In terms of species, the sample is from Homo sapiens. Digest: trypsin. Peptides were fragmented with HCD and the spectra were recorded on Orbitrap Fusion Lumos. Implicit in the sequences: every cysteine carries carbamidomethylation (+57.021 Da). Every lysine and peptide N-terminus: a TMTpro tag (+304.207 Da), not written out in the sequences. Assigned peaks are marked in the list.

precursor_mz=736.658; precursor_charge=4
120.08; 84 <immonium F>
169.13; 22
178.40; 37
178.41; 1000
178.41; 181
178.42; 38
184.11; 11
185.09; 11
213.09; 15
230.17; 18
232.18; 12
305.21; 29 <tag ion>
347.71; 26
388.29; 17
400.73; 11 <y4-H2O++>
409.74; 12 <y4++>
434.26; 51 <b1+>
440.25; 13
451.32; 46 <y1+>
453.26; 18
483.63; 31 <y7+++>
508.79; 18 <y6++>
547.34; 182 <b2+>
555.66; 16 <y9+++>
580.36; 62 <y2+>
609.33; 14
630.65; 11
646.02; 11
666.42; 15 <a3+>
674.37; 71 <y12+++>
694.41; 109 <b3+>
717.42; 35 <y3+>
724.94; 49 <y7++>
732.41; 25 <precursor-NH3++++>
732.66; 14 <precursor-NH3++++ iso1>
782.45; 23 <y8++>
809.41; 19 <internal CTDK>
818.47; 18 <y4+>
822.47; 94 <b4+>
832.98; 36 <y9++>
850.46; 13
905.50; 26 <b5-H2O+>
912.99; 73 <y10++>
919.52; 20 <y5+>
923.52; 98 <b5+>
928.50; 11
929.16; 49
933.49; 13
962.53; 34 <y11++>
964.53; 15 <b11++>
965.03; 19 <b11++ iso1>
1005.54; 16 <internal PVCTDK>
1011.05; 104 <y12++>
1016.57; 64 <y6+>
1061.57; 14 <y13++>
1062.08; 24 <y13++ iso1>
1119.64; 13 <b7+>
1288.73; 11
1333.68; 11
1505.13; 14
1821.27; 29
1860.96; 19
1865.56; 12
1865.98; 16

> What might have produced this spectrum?
ELFQTPVCTDKPTTHEK
How sure: near certain

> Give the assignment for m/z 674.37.
Ion: y12+++. m/z: 674.37. Corresponds to the last 12 residues (PVCTDKPTTHEK), charge 3+.

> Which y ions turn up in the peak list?
y1, y2, y3, y4, y5, y6, y7, y8, y9, y10, y11, y12 and y13.

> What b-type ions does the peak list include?
b1, b2, b3, b4, b5, b7 and b11.

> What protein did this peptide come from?
Proliferation marker protein Ki-67 (MKI67, P46013), residues 1472 to 1488.